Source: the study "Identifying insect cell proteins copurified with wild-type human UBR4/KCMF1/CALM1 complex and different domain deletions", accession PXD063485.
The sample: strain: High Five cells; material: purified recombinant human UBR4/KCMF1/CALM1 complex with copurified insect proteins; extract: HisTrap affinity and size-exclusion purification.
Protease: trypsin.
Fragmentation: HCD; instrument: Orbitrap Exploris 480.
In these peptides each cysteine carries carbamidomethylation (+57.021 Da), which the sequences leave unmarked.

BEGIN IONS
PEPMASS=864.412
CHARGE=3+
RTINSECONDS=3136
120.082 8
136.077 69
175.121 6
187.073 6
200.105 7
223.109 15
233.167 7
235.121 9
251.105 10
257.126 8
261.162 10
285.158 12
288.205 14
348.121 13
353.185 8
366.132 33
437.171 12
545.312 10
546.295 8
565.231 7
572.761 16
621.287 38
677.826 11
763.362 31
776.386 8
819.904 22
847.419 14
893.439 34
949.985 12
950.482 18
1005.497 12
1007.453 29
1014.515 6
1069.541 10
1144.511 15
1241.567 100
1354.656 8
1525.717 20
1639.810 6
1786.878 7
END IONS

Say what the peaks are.
175.121 y1+, 288.205 y2+, 546.295 y4+, 776.386 y6+, 847.419 y7+, 1007.453 y8+, 1144.511 y9+, 572.761 y9++, 1241.567 y10+, 621.287 y10++, 1354.656 y11+, 677.826 y11++, 1525.717 y13+, 763.362 y13++, 819.904 y14++, 893.439 y15++, 949.985 y16++, 251.105 b2+, 366.132 b3+, 437.171 b4+, 565.231 b5+, 1005.497 y17-NH3++, 1069.541 y18-NH3++, 348.121 b3-H2O+, 223.109 a2+, 187.073 DA internal, 200.105 AQ internal, 233.167 LF-CO internal, 235.121 PH internal, 257.126 QQ internal, 261.162 LF internal, 285.158 LGN internal, 120.082 immonium F, 136.077 immonium Y, 950.482 y16++ isotope

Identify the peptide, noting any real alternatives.
YSDAQQLFLGNLPHCATEEELR, firm, 99%

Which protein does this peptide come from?
Ras GTPase-activating protein-binding protein 2 (LOC113493164, A0A7E5VES6), residues 324 to 345.

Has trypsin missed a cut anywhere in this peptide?
None present.